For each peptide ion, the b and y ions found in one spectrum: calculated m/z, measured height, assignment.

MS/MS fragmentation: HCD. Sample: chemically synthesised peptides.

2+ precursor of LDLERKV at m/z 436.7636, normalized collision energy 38
- (118.086,10) y1
- (229.118,26) b2
- (246.181,17) y2
- (322.708,8) y5++
- (380.222,4) y6++
- (402.282,27) y3
- (531.325,41) y4
- (644.409,90) y5
- (759.436,100) y6

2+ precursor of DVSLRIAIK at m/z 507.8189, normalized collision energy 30
- (147.113,67) y1
- (215.103,29) b2
- (260.197,20) y2
- (302.135,6) b3
- (331.234,6) y3
- (342.706,4) b6++
- (357.255,2) y6++
- (378.224,7) b7++
- (400.771,26) y7++
- (444.318,4) y4
- (450.305,53) y8++
- (571.320,16) b5
- (600.419,9) y5
- (684.404,11) b6
- (713.503,12) y6
- (755.441,74) b7
- (800.535,100) y7
- (868.525,83) b8

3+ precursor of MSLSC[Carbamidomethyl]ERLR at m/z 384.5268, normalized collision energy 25
- (175.119,2) y1
- (219.080,3) b2
- (367.192,1) y5++
- (410.708,11) y6++
- (467.250,30) y7++
- (510.766,100) y8++

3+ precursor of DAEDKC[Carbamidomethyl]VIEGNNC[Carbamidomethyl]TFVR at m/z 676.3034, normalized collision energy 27
- (175.119,32) y1
- (187.071,26) b2
- (274.187,17) y2
- (316.114,9) b3
- (341.671,5) y5++
- (360.137,7) b6++
- (398.692,10) y6++
- (409.671,10) b7++
- (421.256,27) y3
- (431.141,5) b4
- (455.714,5) y7++
- (466.213,7) b8++
- (484.224,6) y8++
- (522.303,43) y4
- (530.734,5) b9++
- (548.746,7) y9++
- (559.236,10) b5
- (605.288,5) y10++
- (673.288,7) b12++
- (682.334,47) y5
- (719.266,40) b6
- (753.303,8) b13++
- (796.377,33) y6
- (798.885,2) y13++
- (818.335,100) b7
- (856.398,12) y14++
- (910.420,17) y7
- (920.919,12) y15++
- (931.419,33) b8
- (967.441,56) y8
- (1060.462,10) b9
- (1096.484,50) y9
- (1117.483,4) b10
- (1209.568,5) y10
- (1231.526,3) b11

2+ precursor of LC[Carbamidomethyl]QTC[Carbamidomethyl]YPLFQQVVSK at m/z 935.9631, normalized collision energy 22
- (147.113,4) y1
- (234.145,22) y2
- (274.122,19) b2
- (333.213,18) y3
- (402.181,16) b3
- (432.282,8) y4
- (503.228,15) b4
- (560.340,9) y5
- (663.259,17) b5
- (688.399,16) y6
- (799.406,29) y13++
- (826.322,32) b6
- (835.467,14) y7
- (879.421,11) y14++
- (948.551,3) y8
- (1036.459,7) b8
- (1045.604,100) y9
- (1183.527,6) b9
- (1208.667,38) y10
- (1311.586,4) b10
- (1368.698,22) y11
- (1439.645,5) b11
- (1469.746,23) y12
- (1538.713,8) b12
- (1597.804,11) y13
- (1637.781,9) b13
- (1724.813,2) b14

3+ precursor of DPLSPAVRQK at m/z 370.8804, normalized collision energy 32
- (147.113,5) y1
- (213.087,10) b2
- (265.674,1) y4++
- (275.171,2) y2
- (301.193,4) y5++
- (326.171,3) b3
- (349.719,100) y6++
- (393.235,41) y7++
- (413.203,1) b4
- (431.272,10) y3
- (449.777,4) y8++
- (530.341,24) y4
- (601.378,43) y5
- (698.431,33) y6
- (785.463,10) y7
- (898.547,1) y8

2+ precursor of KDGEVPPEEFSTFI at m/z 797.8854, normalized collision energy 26
- (132.102,3) y1
- (244.129,6) b2
- (279.170,37) y2
- (380.218,4) y3
- (430.193,6) b4
- (467.250,2) y4
- (491.230,5) b9++
- (529.262,100) b5
- (564.764,10) b10++
- (608.280,4) b11++
- (614.318,1) y5
- (626.314,7) b6
- (658.804,5) b12++
- (732.338,9) b13++
- (852.410,6) b8
- (969.456,5) y8
- (981.452,15) b9
- (1066.509,67) y9
- (1128.521,9) b10
- (1165.578,2) y10
- (1215.553,6) b11
- (1316.600,13) b12
- (1463.669,1) b13

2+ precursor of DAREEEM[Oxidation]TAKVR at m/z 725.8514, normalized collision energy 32
- (175.119,28) y1
- (187.071,2) b2
- (274.187,3) y2
- (343.172,6) b3
- (402.282,3) y3
- (472.215,2) b4
- (473.319,5) y4
- (574.367,4) y5
- (601.258,7) b5
- (632.819,3) y10++
- (638.796,3) b11++
- (668.338,100) y11++
- (721.403,5) y6
- (730.300,6) b6
- (850.445,5) y7
- (979.488,1) y8
- (1049.420,3) b9
- (1108.530,2) y9
- (1276.584,3) b11

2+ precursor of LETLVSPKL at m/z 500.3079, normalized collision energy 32
- (132.102,4) y1
- (243.134,71) b2
- (260.197,21) y2
- (344.182,24) b3
- (357.250,92) y3
- (434.761,3) b8++
- (444.282,65) y4
- (457.266,3) b4
- (543.350,38) y5
- (656.434,22) y6
- (757.482,100) y7
- (868.514,13) b8
- (886.524,26) y8

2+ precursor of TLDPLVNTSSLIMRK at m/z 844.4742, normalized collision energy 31
- (147.113,9) y1
- (215.139,16) b2
- (303.214,2) y2
- (330.166,20) b3
- (427.219,9) b4
- (434.254,9) y3
- (525.292,3) y9++
- (540.303,11) b5
- (547.338,4) y4
- (574.826,9) y10++
- (631.368,5) y11++
- (639.371,12) b6
- (679.895,100) y12++
- (737.408,20) y13++
- (747.455,4) y6
- (834.487,19) y7
- (935.534,22) y8
- (1049.577,90) y9
- (1148.646,40) y10
- (1261.730,9) y11
- (1358.782,23) y12
- (1473.809,8) y13

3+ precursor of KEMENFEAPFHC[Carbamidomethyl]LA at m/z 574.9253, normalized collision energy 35
- (203.139,11) y2
- (258.145,10) b2
- (363.170,19) y3
- (372.679,63) y6++
- (389.185,27) b3
- (500.229,68) y4
- (632.271,75) b5
- (647.297,18) y5
- (680.803,8) b11++
- (744.350,100) y6
- (760.818,8) b12++
- (779.339,85) b6
- (815.387,49) y7
- (908.382,55) b7
- (944.429,7) y8
- (979.419,8) b8
- (1223.540,7) b10